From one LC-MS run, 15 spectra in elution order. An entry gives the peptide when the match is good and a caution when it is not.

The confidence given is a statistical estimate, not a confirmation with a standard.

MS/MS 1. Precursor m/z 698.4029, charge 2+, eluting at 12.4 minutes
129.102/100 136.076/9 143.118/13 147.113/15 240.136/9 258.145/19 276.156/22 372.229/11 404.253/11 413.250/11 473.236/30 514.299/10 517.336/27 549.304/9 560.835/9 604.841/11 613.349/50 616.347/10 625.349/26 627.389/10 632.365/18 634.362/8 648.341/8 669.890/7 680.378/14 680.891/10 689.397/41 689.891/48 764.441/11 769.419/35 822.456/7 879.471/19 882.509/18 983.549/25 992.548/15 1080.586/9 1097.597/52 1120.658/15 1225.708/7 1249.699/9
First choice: GLKNTLHN[+0.9840]LKEK
Confidence: confident, 99%
Next best: none close
From protein: Na(+)-translocating NADH-quinone reductase subunit B (nqrB, F0RB64)
Ions assigned: 129.102 = y1-18, 143.118 = a2, 147.113 = y1, 258.145 = y2-18, 276.156 = y2, 404.253 = y3, 413.250 = b4, 514.299 = b5, 517.336 = y4, 549.304 = y9^2+, 560.835 = b10^2+, 604.841 = y10-17^2+, 613.349 = y10^2+, 616.347 = b11-18^2+, 625.349 = b11^2+, 627.389 = b6, 632.365 = y5, 669.890 = y11^2+, 689.397 = parent-18^2+, 689.891 = parent-17^2+, 764.441 = b7, 769.419 = y6, 879.471 = b8, 882.509 = y7, 983.549 = y8, 992.548 = b9, 1080.586 = y9-17, 1097.597 = y9, 1120.658 = b10, 1225.708 = y10, 1249.699 = b11

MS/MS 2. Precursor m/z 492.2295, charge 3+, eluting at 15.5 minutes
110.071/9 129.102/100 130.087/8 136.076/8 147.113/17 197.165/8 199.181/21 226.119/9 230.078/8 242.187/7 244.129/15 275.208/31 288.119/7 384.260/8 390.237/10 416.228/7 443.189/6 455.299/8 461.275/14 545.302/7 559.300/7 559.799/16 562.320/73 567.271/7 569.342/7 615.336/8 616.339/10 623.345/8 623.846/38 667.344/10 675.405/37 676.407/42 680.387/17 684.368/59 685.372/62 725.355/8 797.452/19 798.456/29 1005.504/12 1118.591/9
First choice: NHYESEIGHFKN
Confidence: tentative, 60%
Next best: none of these - tentative, 40%
Ions assigned: 110.071 = imm. H, 136.076 = imm. Y, 244.129 = y2-17

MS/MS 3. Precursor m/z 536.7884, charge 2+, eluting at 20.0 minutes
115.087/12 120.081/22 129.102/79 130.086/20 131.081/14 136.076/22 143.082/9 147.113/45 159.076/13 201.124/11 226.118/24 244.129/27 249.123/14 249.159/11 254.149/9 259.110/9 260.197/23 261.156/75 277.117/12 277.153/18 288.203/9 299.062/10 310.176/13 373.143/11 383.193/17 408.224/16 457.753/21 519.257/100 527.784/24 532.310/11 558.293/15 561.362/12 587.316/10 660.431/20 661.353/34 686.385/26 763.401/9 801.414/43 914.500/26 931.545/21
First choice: GTLDKFTYK
Confidence: confident, 99%
Next best: none close
From protein: TonB-dependent receptor plug (Celly_0153, F0RGG3)
Ions assigned: 120.081 = imm. F, 129.102 = y1-18, 130.086 = y1-17, 131.081 = a2, 136.076 = imm. Y, 147.113 = y1, 159.076 = b2, 254.149 = b3-18, 310.176 = y2, 457.753 = y7^2+, 527.784 = parent-18^2+, 558.293 = y4, 686.385 = y5, 763.401 = b7, 801.414 = y6, 914.500 = y7

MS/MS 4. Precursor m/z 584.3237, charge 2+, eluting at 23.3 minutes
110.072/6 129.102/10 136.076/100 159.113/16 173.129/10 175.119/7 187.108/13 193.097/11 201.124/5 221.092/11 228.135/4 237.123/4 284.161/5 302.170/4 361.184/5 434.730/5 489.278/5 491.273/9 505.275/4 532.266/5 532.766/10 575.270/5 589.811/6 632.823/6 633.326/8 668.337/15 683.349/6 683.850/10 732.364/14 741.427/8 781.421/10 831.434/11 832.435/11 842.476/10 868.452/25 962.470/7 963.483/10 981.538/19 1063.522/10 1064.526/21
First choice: SVLSLYDSKR
Confidence: confident, 99%
Next best: none close
From protein: 4Fe-4S ferredoxin iron-sulfur binding domain-containing protein (Celly_1857, F0RCI3)
Ions assigned: 136.076 = imm. Y, 159.113 = a2, 173.129 = internal-LS-28, 175.119 = y1, 187.108 = b2, 201.124 = internal-LS, 434.730 = y7^2+, 491.273 = y8^2+, 505.275 = y4, 668.337 = y5, 781.421 = y6, 868.452 = y7, 981.538 = y8

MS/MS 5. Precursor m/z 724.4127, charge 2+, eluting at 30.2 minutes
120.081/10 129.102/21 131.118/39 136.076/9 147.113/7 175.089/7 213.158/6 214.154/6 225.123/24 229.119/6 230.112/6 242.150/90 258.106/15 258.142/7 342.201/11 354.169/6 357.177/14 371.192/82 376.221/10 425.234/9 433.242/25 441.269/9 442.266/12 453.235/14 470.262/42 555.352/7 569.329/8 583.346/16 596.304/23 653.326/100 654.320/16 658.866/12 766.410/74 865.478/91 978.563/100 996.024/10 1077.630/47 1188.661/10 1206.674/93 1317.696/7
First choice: LQEVIVIGYGTQK
Confidence: confident, 99%
Next best: none close
From protein: TonB-dependent receptor plug (Celly_2491, F0RI27)
Ions assigned: 129.102 = y1-18, 136.076 = imm. Y, 147.113 = y1, 213.158 = internal-VI, 214.154 = a2, 225.123 = b2-17, 229.119 = internal-EV, 230.112 = internal-TQ, 242.150 = b2, 258.106 = internal-QE, 258.142 = y2-17, 342.201 = internal-EVI, 354.169 = b3-17, 357.177 = internal-QEV, 371.192 = b3, 376.221 = y3, 433.242 = y4, 441.269 = internal-EVIV, 442.266 = a4, 453.235 = b4-17, 470.262 = b4, 555.352 = a5, 583.346 = b5, 596.304 = y5, 653.326 = y6, 658.866 = y12-18^2+, 766.410 = y7, 865.478 = y8, 978.563 = y9, 1077.630 = y10, 1188.661 = y11-18, 1206.674 = y11, 1317.696 = y12-17

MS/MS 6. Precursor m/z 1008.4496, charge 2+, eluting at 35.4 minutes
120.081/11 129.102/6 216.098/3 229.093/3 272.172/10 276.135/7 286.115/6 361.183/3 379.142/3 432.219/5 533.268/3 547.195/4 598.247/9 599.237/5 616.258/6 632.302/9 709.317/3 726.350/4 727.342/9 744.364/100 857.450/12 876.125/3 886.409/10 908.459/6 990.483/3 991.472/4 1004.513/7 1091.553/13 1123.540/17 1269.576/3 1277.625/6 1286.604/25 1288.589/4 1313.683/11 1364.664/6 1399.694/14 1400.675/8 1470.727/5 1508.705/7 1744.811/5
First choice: ECFQGSSWSFIPNNNTGK
Confidence: fairly confident, 90%
Next best: none close
From protein: Membrane or secreted protein (Celly_1729, F0RBD1)
Ions assigned: 120.081 = imm. F, 129.102 = y1-18, 216.098 = internal-NT, 229.093 = internal-NN, 276.135 = internal-FQ, 379.142 = internal-CFQ, 533.268 = y5, 547.195 = b5-18, 726.350 = y13^2+, 727.342 = y7-17, 744.364 = y7, 857.450 = y8, 1004.513 = y9, 1091.553 = y10, 1277.625 = y11, 1364.664 = y12, 1508.705 = y14

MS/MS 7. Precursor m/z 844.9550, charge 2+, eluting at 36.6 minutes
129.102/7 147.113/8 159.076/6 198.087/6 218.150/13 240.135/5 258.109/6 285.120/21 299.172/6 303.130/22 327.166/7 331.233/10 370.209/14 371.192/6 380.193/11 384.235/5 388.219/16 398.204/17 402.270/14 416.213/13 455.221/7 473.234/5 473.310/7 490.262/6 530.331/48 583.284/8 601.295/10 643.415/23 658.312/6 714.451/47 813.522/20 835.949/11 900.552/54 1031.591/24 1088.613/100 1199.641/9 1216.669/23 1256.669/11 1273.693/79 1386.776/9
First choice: ASGSLGQGMSVAIGAALAK
Confidence: confident, 99%
Next best: none close
From protein: Transketolase (Celly_0398, F0RIA7)
Ions assigned: 129.102 = y1-18, 147.113 = y1, 159.076 = b2, 198.087 = b3-18, 218.150 = y2, 285.120 = b4-18, 299.172 = internal-LGQ, 303.130 = b4, 331.233 = y3, 388.219 = a5, 398.204 = b5-18, 402.270 = y4, 416.213 = b5, 455.221 = b6-18, 473.234 = b6, 473.310 = y5, 530.331 = y6, 583.284 = b7-18, 601.295 = b7, 643.415 = y7, 658.312 = b8, 714.451 = y8, 813.522 = y9, 835.949 = parent-18^2+, 900.552 = y10, 1031.591 = y11, 1088.613 = y12, 1199.641 = y13-17, 1216.669 = y13, 1256.669 = y14-17, 1273.693 = y14, 1386.776 = y15

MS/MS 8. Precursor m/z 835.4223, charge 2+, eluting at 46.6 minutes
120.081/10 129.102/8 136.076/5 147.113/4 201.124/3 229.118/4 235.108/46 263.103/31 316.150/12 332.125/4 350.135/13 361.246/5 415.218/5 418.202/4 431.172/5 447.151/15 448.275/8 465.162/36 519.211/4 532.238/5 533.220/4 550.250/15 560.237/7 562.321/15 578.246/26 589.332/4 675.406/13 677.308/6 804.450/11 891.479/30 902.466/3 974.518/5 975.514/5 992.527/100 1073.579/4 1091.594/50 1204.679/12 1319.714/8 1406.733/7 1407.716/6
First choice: DFSDLVTSEINSTLK selected as M+1
Confidence: confident, 99%
Next best: none close
From protein: Threonine--tRNA ligase (thrS, F0RHF8)
Ions assigned: 120.081 = imm. F, 129.102 = y1-18, 147.113 = y1, 201.124 = internal-VT, 229.118 = internal-DL, 235.108 = a2, 263.103 = b2, 316.150 = internal-SDL, 332.125 = b3-18, 350.135 = b3, 361.246 = y3, 415.218 = internal-SDLV, 447.151 = b4-18, 448.275 = y4, 465.162 = b4, 550.250 = a5, 560.237 = b5-18, 562.321 = y5, 578.246 = b5, 675.406 = y6, 677.308 = b6, 804.450 = y7, 891.479 = y8, 974.518 = y9-18, 975.514 = y9-17, 992.527 = y9, 1073.579 = y10-18, 1091.594 = y10, 1204.679 = y11, 1319.714 = y12, 1406.733 = y13

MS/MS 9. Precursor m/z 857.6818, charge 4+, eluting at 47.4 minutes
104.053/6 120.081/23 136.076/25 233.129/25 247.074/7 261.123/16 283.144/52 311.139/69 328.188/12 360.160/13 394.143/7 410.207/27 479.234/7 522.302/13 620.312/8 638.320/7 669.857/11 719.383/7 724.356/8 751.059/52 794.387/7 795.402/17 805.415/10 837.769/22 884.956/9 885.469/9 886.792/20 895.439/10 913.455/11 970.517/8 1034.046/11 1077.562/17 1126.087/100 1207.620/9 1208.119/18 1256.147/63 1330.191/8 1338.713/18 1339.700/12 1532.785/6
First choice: FYVLDMFPYPSGAGLHVGHPLGYIASDIYAR selected as M+1
Confidence: confident, 99%
Next best: none close
From protein: Leucine--tRNA ligase (leuS, F0RDI9)
Ions assigned: 104.053 = imm. M, 120.081 = imm. F, 136.076 = imm. Y, 233.129 = internal-PY-28, 247.074 = internal-DM, 261.123 = internal-PY, 283.144 = a2, 311.139 = b2, 328.188 = internal-VLD, 360.160 = internal-LDM, 394.143 = internal-DMF, 410.207 = b3, 522.302 = y4, 620.312 = b5-18, 638.320 = b5, 669.857 = y12^2+, 724.356 = y6, 751.059 = y22^3+, 795.402 = y7, 805.415 = y23^3+, 837.769 = y24^3+, 884.956 = y16^2+, 886.792 = y25^3+, 1034.046 = y20^2+, 1077.562 = y21^2+, 1126.087 = y22^2+, 1207.620 = y23^2+, 1208.119 = y23^2+ 13C, 1256.147 = y24^2+, 1338.713 = y12, 1532.785 = y14

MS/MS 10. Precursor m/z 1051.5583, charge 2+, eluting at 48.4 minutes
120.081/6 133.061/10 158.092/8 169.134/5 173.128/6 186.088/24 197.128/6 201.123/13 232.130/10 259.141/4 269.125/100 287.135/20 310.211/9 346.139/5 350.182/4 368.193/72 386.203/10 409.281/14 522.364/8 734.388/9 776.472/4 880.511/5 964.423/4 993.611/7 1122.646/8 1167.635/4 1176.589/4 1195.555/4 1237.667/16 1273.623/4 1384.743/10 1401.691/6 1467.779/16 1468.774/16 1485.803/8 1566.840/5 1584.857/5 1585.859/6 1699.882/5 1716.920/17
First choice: NATVPVLVIKDDIEDFTVN
Confidence: fairly confident, 90%
Next best: none close
From protein: UspA domain-containing protein (Celly_2212, F0RFQ8)
Ions assigned: 120.081 = imm. F, 133.061 = y1, 158.092 = a2, 169.134 = internal-VP-28, 173.128 = internal-TV-28, 186.088 = b2, 197.128 = internal-VP, 201.123 = internal-TV, 232.130 = y2, 259.141 = a3, 269.125 = b3-18, 287.135 = b3, 310.211 = internal-PVL, 368.193 = b4-18, 386.203 = b4, 409.281 = internal-VPVL, 522.364 = internal-PVLVI, 776.472 = b8-18, 1195.555 = y10, 1699.882 = y15-17, 1716.920 = y15

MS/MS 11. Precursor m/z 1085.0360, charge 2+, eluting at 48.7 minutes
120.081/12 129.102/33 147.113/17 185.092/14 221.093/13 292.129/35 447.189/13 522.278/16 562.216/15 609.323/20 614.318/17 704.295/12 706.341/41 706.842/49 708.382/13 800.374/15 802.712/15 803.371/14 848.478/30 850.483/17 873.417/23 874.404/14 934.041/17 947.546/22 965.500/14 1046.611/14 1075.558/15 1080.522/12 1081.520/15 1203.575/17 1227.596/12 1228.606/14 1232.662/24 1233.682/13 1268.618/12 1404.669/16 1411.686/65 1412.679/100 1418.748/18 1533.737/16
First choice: YGALTQ[+0.9840]DGEGEVVGGLVMMLK selected as M+1
Confidence: leaning, 80%
Next best: YGALTQDGEGEVVGGLVMMLK selected as M+2 - doubtful, 10%
From protein: Heavy metal efflux pump, CzcA family (Celly_3218, F0REM0)
Ions assigned, taking the likeliest candidate: 129.102 = y1-18, 147.113 = y1, 221.093 = b2, 292.129 = b3, 522.278 = y4, 848.478 = y8, 873.417 = y17-18^2+, 947.546 = y9, 965.500 = y19-18^2+, 1046.611 = y10, 1232.662 = y12, 1418.748 = y14, 1533.737 = y15

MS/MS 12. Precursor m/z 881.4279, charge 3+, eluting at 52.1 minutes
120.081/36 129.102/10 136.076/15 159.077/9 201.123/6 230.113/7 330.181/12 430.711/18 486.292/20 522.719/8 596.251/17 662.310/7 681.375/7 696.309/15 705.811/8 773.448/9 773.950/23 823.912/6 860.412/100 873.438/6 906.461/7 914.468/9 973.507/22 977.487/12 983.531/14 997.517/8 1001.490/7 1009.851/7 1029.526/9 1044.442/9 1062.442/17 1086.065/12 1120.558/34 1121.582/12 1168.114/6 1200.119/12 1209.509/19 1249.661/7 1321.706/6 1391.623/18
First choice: VPEGGEENYSFLSIFLPTEEQTR
Confidence: fairly confident, 90%
Next best: none close
From protein: Glutamine--scyllo-inositol transaminase (Celly_3038, F0RDB3)
Ions assigned: 120.081 = imm. F, 136.076 = imm. Y, 201.123 = internal-LS, 230.113 = internal-QT, 430.711 = y7^2+, 662.310 = y5, 860.412 = y7, 973.507 = y8, 1044.442 = b10-18, 1062.442 = b10, 1120.558 = y9, 1209.509 = b11, 1391.623 = b13-18

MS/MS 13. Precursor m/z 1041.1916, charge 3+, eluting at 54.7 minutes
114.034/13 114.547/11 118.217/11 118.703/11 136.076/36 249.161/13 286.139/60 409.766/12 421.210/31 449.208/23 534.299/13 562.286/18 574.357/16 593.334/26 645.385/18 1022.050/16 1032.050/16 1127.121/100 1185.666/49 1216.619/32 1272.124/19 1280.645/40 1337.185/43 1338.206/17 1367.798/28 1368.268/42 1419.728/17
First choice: GDLYLEDGDILLHGDYFPGSWLATVGGLK
Confidence: tentative, 60%
Next best: none of these - tentative, 40%
Ions assigned: 136.076 = imm. Y, 286.139 = b3, 421.210 = a4, 449.208 = b4, 562.286 = b5, 574.357 = y6, 593.334 = y12^2+, 645.385 = y7, 1185.666 = y12, 1272.124 = y24-17^2+, 1280.645 = y24^2+, 1337.185 = y25^2+

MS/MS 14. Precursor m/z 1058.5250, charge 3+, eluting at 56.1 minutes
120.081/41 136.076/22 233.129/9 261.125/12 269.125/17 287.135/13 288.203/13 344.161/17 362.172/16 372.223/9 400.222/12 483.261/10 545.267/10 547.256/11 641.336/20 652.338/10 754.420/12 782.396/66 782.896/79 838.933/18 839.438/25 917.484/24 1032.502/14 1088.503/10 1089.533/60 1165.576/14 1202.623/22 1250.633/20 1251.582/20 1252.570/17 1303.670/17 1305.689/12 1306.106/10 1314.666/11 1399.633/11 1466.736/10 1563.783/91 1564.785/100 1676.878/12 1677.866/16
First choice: GASALM[+15.9949]QGLADGYFVLPYTIGDYLSHEIR
Confidence: confident, 99%
Next best: none close
From protein: succinate dehydrogenase (Celly_1407, F0RHX0)
Ions assigned: 120.081 = imm. F, 136.076 = imm. Y, 261.125 = internal-LM[+15.9949], 269.125 = b4-18, 287.135 = b4, 288.203 = y2, 344.161 = internal-PYT-18, 362.172 = internal-PYT, 372.223 = a5, 400.222 = b5, 483.261 = b6-64, 545.267 = y9^2+, 547.256 = b6, 641.336 = y5, 652.338 = y11^2+, 754.420 = y6, 782.396 = y13^2+, 782.896 = y13^2+ 13C, 838.933 = y14^2+, 839.438 = y14^2+ 13C, 917.484 = y7, 1032.502 = y8, 1088.503 = b12, 1089.533 = y9, 1202.623 = y10, 1251.582 = b13, 1303.670 = y11, 1466.736 = y12, 1563.783 = y13, 1564.785 = y13 13C, 1676.878 = y14

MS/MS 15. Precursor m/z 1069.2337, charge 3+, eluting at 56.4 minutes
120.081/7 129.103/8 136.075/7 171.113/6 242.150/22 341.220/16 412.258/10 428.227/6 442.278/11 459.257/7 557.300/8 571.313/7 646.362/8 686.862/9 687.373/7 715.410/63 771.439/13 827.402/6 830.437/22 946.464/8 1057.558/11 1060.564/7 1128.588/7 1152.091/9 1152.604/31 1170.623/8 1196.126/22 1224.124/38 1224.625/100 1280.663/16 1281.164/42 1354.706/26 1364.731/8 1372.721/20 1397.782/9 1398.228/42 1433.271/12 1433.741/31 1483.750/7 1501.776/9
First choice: AGIVASFIGSPELVILDEPFANLDPTTQIR with a sodium ion in place of a proton (+21.982 Da); the site is not settled
Confidence: tentative, 40%
Next best: none of these - tentative, 60%
Ions assigned: 120.081 = imm. F, 171.113 = internal-GI, 242.150 = b3, 341.220 = b4, 412.258 = b5, 646.362 = b7, 686.862 = y12^2+, 715.410 = y6, 830.437 = y7, 1057.558 = y9, 1128.588 = y10, 1152.091 = y20^2+, 1224.124 = y22^2+, 1224.625 = y22^2+ 13C, 1280.663 = y23^2+, 1281.164 = y23^2+ 13C, 1354.706 = y12-18, 1372.721 = y12, 1483.750 = y13-18, 1501.776 = y13

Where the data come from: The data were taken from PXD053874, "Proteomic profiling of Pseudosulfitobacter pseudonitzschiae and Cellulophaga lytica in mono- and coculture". The study's record names Cellulophaga lytica and Pseudosulfitobacter pseudonitzschiae. Sample details: material: cells from agar colonies; medium: RMAR agar (1.2% agar). Protein digestion was performed with trypsin. Measured on Orbitrap Exploris 480 (HCD).